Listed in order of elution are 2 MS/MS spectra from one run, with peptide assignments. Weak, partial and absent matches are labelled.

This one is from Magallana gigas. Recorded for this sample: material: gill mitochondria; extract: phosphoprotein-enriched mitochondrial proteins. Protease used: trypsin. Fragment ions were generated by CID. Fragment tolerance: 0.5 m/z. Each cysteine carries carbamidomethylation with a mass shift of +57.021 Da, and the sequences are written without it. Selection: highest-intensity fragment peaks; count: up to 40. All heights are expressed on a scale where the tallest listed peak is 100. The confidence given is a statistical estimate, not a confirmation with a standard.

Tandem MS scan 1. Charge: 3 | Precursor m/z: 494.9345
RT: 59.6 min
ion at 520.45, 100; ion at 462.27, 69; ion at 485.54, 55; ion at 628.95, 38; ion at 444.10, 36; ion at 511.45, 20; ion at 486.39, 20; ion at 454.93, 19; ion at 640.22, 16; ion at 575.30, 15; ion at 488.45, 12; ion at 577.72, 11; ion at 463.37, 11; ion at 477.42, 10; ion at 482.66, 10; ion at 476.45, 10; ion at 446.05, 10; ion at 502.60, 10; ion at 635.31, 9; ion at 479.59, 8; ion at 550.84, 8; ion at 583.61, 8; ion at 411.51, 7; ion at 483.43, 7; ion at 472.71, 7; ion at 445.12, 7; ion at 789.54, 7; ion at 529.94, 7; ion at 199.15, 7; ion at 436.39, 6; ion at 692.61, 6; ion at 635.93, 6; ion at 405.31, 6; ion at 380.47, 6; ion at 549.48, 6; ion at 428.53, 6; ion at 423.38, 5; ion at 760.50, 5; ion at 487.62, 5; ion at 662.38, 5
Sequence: LTHLLQDSLGGNSK
Certainty: highly likely, 85%
Runners-up: n/a
Order taken from the database: L1-T2, H3-D7, G11-K14
Ions assigned: 462.27: y5 | 511.45: b9²⁺ | 454.93: b8²⁺ | 575.30: y6 | 463.37: y5 isotope | 635.31: y12²⁺ | 411.51: b7²⁺ | 405.31: y4 | 662.38: y7

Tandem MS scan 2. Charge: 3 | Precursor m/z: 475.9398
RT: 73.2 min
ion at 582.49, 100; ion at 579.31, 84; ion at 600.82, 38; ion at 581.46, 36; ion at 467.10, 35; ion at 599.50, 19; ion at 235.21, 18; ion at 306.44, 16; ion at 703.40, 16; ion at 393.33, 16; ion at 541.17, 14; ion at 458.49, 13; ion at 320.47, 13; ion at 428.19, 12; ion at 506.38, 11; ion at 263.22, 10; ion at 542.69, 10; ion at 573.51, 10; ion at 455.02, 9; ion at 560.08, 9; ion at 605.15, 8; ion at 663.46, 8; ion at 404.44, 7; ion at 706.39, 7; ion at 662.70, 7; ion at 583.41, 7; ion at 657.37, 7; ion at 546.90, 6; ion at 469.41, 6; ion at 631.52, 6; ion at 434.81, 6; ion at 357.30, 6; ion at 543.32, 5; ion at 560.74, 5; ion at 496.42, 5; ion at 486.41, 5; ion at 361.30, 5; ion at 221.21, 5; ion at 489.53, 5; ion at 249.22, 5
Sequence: YVATLGVEVHPLK
Certainty: about even, 60%
Runners-up: n/a
Ions assigned: 582.49: y11²⁺ | 467.10: b9²⁺ | 235.21: a2 | 263.22: b2 | 573.51: y11-H2O²⁺ | 605.15: b6 | 546.90: y10²⁺ | 357.30: y3 | 496.42: y9²⁺